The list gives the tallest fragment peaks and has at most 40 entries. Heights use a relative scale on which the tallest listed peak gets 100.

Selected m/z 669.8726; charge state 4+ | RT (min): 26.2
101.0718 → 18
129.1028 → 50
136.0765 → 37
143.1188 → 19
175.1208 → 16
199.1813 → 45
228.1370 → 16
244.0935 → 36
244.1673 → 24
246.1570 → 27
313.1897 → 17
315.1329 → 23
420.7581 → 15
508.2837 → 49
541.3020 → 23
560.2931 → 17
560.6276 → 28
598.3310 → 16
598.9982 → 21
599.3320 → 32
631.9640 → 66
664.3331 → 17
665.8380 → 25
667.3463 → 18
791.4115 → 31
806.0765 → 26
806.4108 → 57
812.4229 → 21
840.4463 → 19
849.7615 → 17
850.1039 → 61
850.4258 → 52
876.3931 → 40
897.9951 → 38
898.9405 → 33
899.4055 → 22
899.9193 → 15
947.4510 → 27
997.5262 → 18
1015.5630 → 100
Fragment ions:
y8 1015.5630
y8^2 508.2837
y15^2 897.9951
y15^3 598.9982
b5 541.3020
y1-18 129.1028
a2 199.1813
int. NEA 315.1329
int. PNLDQV 667.3463
imm. Q 101.0718
imm. Y 136.0765
y15^3 isotope 599.3320
Leading candidate: LLNEAVQNPNLDQVIPTYHKIEK, 60%; alternatively something unlisted, 40%

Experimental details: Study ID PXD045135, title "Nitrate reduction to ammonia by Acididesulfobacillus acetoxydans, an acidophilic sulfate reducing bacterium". The sample was obtained from Acididesulfobacillus acetoxydans. Experimental condition: strain: DSM 29876; material: cells; medium: anoxic basal medium with glycerol and yeast extract; time: mid-exponential phase; treatment: nitrate as electron acceptor (20 mM nitrate). enzyme=trypsin. How were the spectra acquired? On Orbitrap Exploris 480, using HCD.